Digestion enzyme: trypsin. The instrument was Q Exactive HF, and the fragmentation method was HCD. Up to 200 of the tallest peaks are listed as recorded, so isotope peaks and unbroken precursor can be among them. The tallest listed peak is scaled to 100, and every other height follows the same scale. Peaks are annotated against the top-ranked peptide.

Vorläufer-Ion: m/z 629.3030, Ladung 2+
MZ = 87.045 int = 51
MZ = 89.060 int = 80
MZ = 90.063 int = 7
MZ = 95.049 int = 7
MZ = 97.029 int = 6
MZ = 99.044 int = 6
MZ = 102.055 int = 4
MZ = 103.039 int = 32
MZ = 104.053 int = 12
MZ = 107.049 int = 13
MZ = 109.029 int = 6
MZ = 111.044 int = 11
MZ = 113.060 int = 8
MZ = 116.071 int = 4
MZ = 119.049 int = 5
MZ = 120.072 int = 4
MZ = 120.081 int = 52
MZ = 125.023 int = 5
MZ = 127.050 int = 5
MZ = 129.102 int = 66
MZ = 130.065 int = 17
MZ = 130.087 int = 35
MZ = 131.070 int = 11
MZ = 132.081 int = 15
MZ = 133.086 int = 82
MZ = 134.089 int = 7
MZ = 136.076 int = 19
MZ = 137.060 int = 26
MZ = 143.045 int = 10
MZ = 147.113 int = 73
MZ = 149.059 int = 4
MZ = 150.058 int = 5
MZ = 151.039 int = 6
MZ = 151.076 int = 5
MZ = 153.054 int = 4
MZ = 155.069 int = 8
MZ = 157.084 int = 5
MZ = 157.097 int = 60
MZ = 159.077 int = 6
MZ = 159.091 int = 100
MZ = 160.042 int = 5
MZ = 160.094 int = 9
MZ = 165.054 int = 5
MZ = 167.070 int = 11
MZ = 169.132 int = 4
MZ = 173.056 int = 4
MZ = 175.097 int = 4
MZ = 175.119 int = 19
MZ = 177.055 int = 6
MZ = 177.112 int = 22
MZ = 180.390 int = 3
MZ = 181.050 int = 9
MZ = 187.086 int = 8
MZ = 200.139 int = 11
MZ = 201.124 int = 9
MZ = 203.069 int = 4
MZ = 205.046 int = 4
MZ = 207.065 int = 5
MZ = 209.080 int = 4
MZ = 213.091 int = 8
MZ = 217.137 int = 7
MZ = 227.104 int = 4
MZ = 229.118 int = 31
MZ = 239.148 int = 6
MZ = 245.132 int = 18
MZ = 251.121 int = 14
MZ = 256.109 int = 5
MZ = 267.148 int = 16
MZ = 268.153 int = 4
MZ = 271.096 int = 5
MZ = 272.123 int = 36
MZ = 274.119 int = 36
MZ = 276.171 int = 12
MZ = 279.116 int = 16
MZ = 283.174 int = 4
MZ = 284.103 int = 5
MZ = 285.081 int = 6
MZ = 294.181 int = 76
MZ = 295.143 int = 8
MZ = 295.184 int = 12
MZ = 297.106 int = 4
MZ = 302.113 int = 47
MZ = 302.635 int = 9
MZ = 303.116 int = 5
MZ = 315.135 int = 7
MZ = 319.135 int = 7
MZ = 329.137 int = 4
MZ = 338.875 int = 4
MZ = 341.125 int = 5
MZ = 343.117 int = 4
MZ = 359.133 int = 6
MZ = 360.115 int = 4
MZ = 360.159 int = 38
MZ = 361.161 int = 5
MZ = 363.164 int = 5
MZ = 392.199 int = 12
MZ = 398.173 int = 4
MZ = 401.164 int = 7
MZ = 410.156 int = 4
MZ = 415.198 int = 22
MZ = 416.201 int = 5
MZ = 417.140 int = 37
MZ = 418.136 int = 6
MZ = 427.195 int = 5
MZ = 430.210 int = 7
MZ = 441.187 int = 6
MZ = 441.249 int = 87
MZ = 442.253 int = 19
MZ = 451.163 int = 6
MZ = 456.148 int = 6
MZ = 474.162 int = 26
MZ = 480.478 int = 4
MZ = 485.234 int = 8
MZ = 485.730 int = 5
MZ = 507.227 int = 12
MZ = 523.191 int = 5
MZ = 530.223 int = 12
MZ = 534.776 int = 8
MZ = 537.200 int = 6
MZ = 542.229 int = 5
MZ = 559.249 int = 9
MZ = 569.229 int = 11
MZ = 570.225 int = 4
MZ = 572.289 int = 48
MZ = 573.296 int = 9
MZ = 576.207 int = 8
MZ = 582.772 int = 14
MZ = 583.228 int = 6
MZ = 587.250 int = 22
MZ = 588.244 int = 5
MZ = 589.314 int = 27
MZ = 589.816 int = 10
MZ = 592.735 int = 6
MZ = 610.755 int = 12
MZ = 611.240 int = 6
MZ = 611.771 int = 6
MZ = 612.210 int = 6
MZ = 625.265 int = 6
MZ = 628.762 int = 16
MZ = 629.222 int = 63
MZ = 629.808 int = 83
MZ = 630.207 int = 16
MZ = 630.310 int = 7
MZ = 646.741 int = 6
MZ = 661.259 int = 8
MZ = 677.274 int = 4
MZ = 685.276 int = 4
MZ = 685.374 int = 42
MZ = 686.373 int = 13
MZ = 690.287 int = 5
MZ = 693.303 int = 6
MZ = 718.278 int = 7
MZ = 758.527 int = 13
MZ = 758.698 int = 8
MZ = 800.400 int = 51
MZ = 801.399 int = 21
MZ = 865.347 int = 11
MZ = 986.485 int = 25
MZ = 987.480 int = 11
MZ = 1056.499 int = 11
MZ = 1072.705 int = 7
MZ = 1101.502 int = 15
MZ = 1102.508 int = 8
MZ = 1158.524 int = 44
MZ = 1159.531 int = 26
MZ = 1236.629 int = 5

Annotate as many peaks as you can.
y1 +K: 147.113
y2 +F: 294.181
y3 +F: 441.249
y4 +M: 572.289
y5 +L: 685.374
y6 +D: 800.400
y7 +W: 986.485
y8 +D: 1101.502
y9 +G: 1158.524
b2 +VG: 157.097
b3 +D: 272.123
y1-NH3: 130.087
y2-H2O: 276.171
y7-NH3 2+: 485.234
a2: 129.102
GD internal: 173.056
DL-CO internal: 201.124
LM-CO internal: 217.137
DL internal: 229.118
LM internal: 245.132
MF-CO internal: 251.121
FF-CO internal: 267.148
DW-CO internal: 274.119
MF internal: 279.116
FF internal: 295.143
DW internal: 302.113
GDW internal: 359.133
DLM internal: 360.159
LMF internal: 392.199
WDL internal: 415.198
DWD internal: 417.140
GDWD internal: 474.162
DLMF internal: 507.227
DWDL internal: 530.223
imm. M: 104.053
imm. F: 120.081
imm. W: 159.091
imm. W isotope: 160.094
FF-CO internal isotope: 268.153
y2 isotope: 295.184
DW internal isotope: 303.116
DLM internal isotope: 361.161
WDL internal isotope: 416.201
y3 isotope: 442.253
y4 isotope: 573.296
y5 isotope: 686.373
y6 isotope: 801.399
y7 isotope: 987.480
y8 isotope: 1102.508
y9 isotope: 1159.531

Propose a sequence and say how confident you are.
VGDWDLMFFK (99%)

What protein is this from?
T-complex protein 1 subunit alpha (PF3D7_1132200, Q8II43), residues 354 to 363.

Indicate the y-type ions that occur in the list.
y1, y2, y3, y4, y5, y6, y7, y8 and y9.